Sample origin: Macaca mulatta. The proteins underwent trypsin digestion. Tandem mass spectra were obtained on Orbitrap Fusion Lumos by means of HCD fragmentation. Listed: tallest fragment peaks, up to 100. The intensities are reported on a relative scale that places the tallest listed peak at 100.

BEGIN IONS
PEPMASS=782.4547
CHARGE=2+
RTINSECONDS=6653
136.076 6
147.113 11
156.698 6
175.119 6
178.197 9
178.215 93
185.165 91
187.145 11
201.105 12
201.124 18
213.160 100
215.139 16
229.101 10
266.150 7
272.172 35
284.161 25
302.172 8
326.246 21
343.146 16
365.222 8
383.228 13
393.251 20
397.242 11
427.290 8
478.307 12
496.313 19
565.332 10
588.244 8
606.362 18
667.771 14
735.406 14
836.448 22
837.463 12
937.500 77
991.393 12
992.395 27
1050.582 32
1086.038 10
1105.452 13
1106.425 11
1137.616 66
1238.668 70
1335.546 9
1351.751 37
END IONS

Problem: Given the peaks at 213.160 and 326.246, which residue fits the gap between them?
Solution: The spacing comes out at 113.086. That corresponds to leucine or isoleucine (L/I), residue mass 113.084.

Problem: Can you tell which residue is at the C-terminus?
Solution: K (lysine).

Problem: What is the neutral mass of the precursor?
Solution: 1562.895 Da, which is the difference m/z − 1.00728 multiplied by 2.

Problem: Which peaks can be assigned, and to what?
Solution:
- 147.11: y1+ +K
- 393.25: y3+ +FV
- 606.36: y5+ +NV
- 735.41: y6+ +E
- 836.45: y7+ +T
- 937.50: y8+ +T
- 1050.58: y9+ +I
- 1137.62: y10+ +S
- 1238.67: y11+ +T
- 1351.75: y12+ +I
- 213.16: b2+ +VI
- 326.25: b3+ +I
- 427.29: b4+ +T
- 496.31: b5-H2O+
- 185.17: a2+
- 187.15: internal IT-CO
- 201.12: internal SI
- 215.14: internal IT
- 284.16: internal ITS-H2O
- 302.17: internal ITS

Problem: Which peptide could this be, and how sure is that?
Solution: VIITSITTENVFVK (0.99)

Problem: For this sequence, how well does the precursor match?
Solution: Theory gives m/z 782.4533; the error is then +1.8 ppm.

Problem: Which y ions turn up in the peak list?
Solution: y1, y3, y5, y6, y7, y8, y9, y10, y11 and y12.